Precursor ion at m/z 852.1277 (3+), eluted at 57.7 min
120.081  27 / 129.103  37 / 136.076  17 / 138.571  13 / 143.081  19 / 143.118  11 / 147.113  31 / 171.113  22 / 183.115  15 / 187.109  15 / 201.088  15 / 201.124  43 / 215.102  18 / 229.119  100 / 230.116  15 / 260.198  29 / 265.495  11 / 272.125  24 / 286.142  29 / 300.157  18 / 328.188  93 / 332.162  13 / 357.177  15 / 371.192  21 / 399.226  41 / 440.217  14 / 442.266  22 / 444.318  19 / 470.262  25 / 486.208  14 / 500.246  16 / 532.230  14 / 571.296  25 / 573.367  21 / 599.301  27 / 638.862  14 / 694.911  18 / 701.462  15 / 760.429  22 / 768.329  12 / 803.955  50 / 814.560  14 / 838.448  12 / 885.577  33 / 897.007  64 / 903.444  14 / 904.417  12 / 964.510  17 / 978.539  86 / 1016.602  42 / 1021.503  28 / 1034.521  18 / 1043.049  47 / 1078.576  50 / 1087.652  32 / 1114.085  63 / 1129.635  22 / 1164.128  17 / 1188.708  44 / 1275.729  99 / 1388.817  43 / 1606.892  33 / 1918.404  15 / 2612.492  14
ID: LDVAAEYSVSMLSTAMALKEALIK (firm, 99%)
PTMs: none | Chemical formula: C113H192N26O36S2 | Calculated mass: 2553.3434 Da | Bond coverage: 19 of 23 | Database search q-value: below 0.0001 | Precursor neutral mass: 2553.361 Da | Order taken from the database: L1-D2, S8-V9, A17-L18, A21-L22
Peak labels:
m/z 229.12: b2
m/z 1275.73: y12
m/z 328.19: b3
m/z 978.54: y18^2
m/z 897.01: y17^2
m/z 1114.09: y21^2
m/z 803.96: y15^2
m/z 1078.58: y20^2
m/z 1043.05: y19^2
m/z 1188.71: y11
m/z 1388.82: y13
m/z 201.12: a2
m/z 1016.60: y9
m/z 399.23: b4
m/z 129.10: y1-H2O
m/z 885.58: y8
m/z 1606.89: y15
m/z 1087.65: y10
m/z 147.11: y1
m/z 286.14: int DVA
m/z 260.20: y2
m/z 599.30: b6
m/z 470.26: b5
m/z 272.13: int AAE
m/z 760.43: y14^2
m/z 171.11: int VA
m/z 442.27: a5
m/z 371.19: int VAAE
m/z 573.37: y5
m/z 143.08: int AA
m/z 444.32: y4
m/z 1034.52: y19-NH3^2
m/z 215.10: int DV
m/z 694.91: y13^2
m/z 136.08: Imm-Y
m/z 201.09: int AE
m/z 187.11: int SV
m/z 357.18: int DVAA
m/z 701.46: y6
m/z 332.16: int SML
m/z 143.12: int VA-CO

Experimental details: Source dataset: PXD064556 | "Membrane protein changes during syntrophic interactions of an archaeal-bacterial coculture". Species listed for the study: Nitratidesulfovibrio vulgaris str. Hildenborough and Methanococcus maripaludis S2. Recorded for this sample: treatment: monoculture; material: whole cells; medium: CCMA medium, anaerobic, 37 °C; time: stationary phase. Digestion: trypsin. These are HCD spectra acquired on Orbitrap Exploris 480.